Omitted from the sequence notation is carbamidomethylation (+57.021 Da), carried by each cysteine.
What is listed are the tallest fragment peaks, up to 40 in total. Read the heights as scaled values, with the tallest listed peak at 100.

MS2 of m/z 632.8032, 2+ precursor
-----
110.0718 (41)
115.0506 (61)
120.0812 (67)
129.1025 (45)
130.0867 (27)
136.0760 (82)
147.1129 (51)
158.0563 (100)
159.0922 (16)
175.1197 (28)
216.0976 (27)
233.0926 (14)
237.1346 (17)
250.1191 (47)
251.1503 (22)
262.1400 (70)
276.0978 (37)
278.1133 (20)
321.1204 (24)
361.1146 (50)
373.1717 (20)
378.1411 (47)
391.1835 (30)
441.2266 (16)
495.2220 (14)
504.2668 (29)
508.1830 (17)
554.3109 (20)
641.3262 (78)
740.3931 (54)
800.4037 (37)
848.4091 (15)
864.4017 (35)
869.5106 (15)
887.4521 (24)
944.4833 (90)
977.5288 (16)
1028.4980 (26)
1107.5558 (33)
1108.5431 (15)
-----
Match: (+43.01)-NYGFVHIEDK - secure, 99%
Modified residues: carbamylation on the N-terminus
Chemical formula: C57H81N15O18
Monoisotopic mass: 1263.5884 Da
Error: +2.7 ppm
Measured neutral mass: 1263.592 Da
Residues whose order the peaks leave open: none
Fragment assignments: H immonium = 110.0718, F immonium = 120.0812, y(1)-H2O = 129.1025, y(1)-NH3 = 130.0867, Y immonium = 136.0760, y(1) = 147.1129, b(1) = 158.0563, int(VH) = 237.1346, int(HI) = 251.1503, y(2) = 262.1400, b(2) = 321.1204, b(3)-NH3 = 361.1146, y(3)-H2O = 373.1717, b(3) = 378.1411, y(3) = 391.1835, int(GFVH) = 441.2266, int(HIED) = 495.2220, y(4) = 504.2668, b(4)-NH3 = 508.1830, y(5) = 641.3262, y(6) = 740.3931, y(8) = 944.4833, y(9) = 1107.5558

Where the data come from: Sample: Homo sapiens. Proteolysis: trypsin. The spectra were recorded with HCD fragmentation.